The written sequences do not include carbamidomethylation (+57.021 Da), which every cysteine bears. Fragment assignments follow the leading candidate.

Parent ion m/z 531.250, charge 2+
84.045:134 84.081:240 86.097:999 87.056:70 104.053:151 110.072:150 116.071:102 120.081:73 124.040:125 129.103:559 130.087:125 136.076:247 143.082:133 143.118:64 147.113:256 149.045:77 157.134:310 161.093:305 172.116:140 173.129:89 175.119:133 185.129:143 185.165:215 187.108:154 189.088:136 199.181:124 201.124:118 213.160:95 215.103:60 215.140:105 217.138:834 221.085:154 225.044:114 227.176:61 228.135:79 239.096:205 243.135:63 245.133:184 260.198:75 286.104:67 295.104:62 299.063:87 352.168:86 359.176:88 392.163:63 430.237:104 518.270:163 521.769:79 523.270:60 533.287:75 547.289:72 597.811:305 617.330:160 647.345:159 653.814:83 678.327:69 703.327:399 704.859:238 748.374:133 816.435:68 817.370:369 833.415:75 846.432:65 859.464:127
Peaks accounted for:
- y1, 147.113
- y7, 703.327
- y7^2, 352.168
- y8, 817.370
- b2, 245.133
- b3, 359.176
- y1-H2O, 129.103
- y1-NH3, 130.087
- y2-NH3, 201.124
- a2, 217.138
- immonium K-NH3, 84.081
- immonium L/I, 86.097
- immonium N, 87.056
- immonium M, 104.053
Best hit: MINPDDASAK - 0.90
PTMs: none | Elemental formula: C43H72N12O17S | Cleavages seen: 3 of 9 | Observed mass: 1060.485 Da | Residues the ladder does not order: M1-I2, P4-A9

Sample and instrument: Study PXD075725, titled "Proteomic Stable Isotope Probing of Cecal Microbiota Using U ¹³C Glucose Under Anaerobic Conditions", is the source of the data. Conditions of this sample: organism: mouse cecal microbiota; treatment: 100% U-13C glucose labelling; medium: deoxygenated M9 medium with 0.3 g/L sodium thioglycolate; setting: anaerobic incubation. Digestion protease: trypsin. Instrument used: Orbitrap Fusion Lumos. Fragmentation used: HCD.